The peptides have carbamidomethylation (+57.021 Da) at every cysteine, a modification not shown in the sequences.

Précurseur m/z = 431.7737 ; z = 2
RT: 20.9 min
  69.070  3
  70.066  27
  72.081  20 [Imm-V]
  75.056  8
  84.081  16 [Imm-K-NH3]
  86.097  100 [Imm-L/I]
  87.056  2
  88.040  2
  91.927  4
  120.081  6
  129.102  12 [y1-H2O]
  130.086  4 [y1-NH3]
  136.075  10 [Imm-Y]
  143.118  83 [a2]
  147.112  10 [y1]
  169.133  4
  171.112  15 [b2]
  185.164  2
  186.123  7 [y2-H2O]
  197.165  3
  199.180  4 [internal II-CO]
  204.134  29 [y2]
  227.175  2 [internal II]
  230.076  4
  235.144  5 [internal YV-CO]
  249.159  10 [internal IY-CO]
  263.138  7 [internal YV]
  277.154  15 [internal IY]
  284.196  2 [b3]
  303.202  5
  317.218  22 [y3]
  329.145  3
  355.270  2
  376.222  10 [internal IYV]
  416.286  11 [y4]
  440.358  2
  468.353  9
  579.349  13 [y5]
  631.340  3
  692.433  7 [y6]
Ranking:
  GIIYVIGK: 99%
Precursor error: +0.5 ppm | Intensity explained: 83% | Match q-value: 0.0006 | From protein: ROK family protein (Cthe_0390, A3DCE9) | Neutral mass: 861.533 Da | Residues the ladder does not order: G1-I2

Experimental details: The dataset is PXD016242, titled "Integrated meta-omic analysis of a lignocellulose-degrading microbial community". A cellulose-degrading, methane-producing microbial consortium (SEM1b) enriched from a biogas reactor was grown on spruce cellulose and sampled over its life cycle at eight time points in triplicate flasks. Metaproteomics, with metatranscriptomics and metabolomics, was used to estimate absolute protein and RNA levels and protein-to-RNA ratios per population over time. Sample conditions: organism: SEM1b microbial consortium (Ruminiclostridium thermocellum, Coprothermobacter proteolyticus, Methanothermobacter thermautotrophicus and others); material: cells from culture; medium: spruce cellulose medium; time: 18 h. Digest: trypsin. MS instrument: Q Exactive | fragmentation: HCD.